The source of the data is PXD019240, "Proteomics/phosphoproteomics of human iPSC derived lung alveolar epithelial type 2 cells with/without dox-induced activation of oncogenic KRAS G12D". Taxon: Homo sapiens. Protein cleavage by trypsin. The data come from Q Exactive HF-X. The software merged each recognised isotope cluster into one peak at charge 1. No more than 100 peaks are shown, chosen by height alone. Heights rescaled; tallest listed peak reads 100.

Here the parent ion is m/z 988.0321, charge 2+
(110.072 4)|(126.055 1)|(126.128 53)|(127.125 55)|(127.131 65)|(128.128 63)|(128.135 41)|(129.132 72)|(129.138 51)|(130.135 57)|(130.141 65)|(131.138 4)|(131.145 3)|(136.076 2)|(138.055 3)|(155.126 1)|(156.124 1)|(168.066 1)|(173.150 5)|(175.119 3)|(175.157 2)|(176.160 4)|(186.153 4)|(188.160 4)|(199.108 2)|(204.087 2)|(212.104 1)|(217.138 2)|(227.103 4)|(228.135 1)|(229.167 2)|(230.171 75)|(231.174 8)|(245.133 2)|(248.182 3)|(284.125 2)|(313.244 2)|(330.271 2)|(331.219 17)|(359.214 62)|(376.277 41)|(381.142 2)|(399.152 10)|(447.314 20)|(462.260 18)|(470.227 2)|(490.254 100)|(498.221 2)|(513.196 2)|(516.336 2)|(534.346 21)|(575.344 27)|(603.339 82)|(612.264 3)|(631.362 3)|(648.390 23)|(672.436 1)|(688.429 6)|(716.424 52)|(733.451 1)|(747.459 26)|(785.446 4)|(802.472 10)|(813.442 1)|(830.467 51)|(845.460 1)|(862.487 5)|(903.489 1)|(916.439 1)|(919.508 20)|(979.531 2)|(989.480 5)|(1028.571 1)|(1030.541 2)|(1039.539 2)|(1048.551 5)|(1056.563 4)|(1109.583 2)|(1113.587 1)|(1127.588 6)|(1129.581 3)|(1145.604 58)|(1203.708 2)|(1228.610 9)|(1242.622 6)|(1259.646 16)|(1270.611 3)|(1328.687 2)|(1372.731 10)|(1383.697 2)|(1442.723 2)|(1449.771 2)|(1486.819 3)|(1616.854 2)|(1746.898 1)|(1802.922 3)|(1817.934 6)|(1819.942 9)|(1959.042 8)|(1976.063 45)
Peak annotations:
- y1, 376.277
- y2, 447.314
- y3, 534.346
- y4, 648.390
- y5, 747.459
- y6, 862.487
- y7, 919.508
- y8, 1048.551
- y9, 1145.604
- y10, 1259.646
- y11, 1372.731
- y13, 1616.854
- b1, 359.214
- b2, 490.254
- b3, 603.339
- b4, 716.424
- b5, 830.467
- b7, 1056.563
- b8, 1113.587
- b9, 1228.610
- y3-H2O, 516.336
- y4-NH3, 631.362
- y6-NH3, 845.460
- y8-H2O, 1030.541
- y9-H2O, 1127.588
- y10-NH3, 1242.622
- b5-NH3, 813.442
- b7-NH3, 1039.539
- a1, 331.219
- a2, 462.260
- a3, 575.344
- a4, 688.429
- a5, 802.472
- a7, 1028.571
- parent-NH3(2+), 979.531
- internal-PE-CO, 199.108
- internal-NP, 212.104
- internal-MI-CO, 217.138
- internal-PE, 227.103
- internal-LN, 228.135
- internal-MI, 245.133
- internal-PEG, 284.125
- internal-PEGD, 399.152
- internal-PEGDV, 498.221
- internal-PEGDVN, 612.264
- whole tag, 230.171
- tag reporter, 126.128
- tag reporter, 127.125
- tag reporter, 127.131
- tag reporter, 128.128
- tag reporter, 128.135
- tag reporter, 129.132
- tag reporter, 129.138
- tag reporter, 130.135
- tag reporter, 130.141
- tag reporter, 131.138
- tag reporter, 131.145
- whole tag M+1, 231.174
First choice: [TMT6plex]-EMILNPEGDVNSAK[TMT6plex], probability 99%
Formula: C79[13C]8H145N19[15N]2O28S
Precursor mass error: -0.1 ppm
Measured neutral mass: 1974.050 Da
Order not fixed by the main ion series: none